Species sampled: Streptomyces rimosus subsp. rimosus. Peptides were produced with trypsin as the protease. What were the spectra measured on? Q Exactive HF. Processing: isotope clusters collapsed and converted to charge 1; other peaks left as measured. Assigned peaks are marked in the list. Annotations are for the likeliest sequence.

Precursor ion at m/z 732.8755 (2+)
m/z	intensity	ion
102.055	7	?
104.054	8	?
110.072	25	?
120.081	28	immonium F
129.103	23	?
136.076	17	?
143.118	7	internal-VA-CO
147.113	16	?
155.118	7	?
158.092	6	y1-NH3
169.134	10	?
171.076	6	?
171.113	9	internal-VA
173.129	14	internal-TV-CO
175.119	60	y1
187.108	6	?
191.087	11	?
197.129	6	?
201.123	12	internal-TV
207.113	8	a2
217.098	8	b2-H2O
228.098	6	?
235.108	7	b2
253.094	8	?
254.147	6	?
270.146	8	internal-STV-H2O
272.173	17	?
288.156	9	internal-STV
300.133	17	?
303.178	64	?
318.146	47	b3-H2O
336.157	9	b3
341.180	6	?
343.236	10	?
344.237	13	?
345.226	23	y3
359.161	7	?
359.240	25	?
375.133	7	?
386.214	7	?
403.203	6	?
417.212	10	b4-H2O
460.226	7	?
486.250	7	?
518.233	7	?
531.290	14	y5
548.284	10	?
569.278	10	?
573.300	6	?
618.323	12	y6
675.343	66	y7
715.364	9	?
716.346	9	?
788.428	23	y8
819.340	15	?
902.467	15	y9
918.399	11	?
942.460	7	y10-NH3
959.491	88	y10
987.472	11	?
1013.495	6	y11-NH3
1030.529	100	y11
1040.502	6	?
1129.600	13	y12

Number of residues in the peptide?
Number of residues: 15.

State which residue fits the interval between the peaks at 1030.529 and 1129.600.
Subtraction gives 99.071, which matches the residue mass of valine (V) (99.068).

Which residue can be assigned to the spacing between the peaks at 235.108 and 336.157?
A residue mass of 101.048, that of threonine (T), matches the observed gap of 101.049.

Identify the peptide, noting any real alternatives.
FSTVAGNLGSADAVR - confident, 99%